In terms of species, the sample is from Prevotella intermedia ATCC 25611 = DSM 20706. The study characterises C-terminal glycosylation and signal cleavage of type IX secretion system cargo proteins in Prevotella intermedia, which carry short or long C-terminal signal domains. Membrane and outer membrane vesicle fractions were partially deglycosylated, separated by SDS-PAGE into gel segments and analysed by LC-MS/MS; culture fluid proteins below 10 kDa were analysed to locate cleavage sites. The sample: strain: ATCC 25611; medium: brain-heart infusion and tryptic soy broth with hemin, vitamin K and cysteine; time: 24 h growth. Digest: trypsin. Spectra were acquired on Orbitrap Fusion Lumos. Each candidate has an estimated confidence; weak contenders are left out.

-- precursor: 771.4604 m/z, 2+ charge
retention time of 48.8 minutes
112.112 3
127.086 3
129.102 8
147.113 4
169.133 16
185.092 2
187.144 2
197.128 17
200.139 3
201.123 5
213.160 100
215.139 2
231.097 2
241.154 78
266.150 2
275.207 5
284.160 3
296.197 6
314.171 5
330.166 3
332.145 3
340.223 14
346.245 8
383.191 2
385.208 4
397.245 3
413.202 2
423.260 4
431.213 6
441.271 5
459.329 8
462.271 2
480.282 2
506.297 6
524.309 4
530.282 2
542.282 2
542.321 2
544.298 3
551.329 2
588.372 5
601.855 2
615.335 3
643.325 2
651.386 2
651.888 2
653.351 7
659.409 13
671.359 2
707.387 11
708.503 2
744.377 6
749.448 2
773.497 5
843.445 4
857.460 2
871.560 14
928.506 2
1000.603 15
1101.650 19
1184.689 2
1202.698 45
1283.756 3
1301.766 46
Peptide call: [Delta:H(2)C(2)]-TIVTTEVIAEIAKK
Confidence in the match: 0.65
Measured neutral mass: 1540.906 Da
Peak labels: 129.102 is y1-H2O | 147.113 is y1 | 200.139 is internal-AK | 201.123 is internal-VT | 213.160 is a2 | 231.097 is internal-TE | 241.154 is b2 | 275.207 is y2 | 314.171 is internal-IAE | 330.166 is internal-TEV | 332.145 is internal-TTE | 340.223 is b3 | 346.245 is y3 | 385.208 is internal-AEIA | 423.260 is b4-H2O | 431.213 is internal-VTTE | 441.271 is b4 | 459.329 is y4 | 524.309 is b5-H2O | 542.321 is b5 | 551.329 is y10++ | 588.372 is y5 | 601.855 is y11++ | 651.386 is y12++ | 651.888 is y12++ iso1 | 653.351 is b6-H2O | 659.409 is y6 | 671.359 is b6 | 871.560 is y8 | 1000.603 is y9 | 1101.650 is y10 | 1184.689 is y11-H2O | 1202.698 is y11 | 1283.756 is y12-H2O | 1301.766 is y12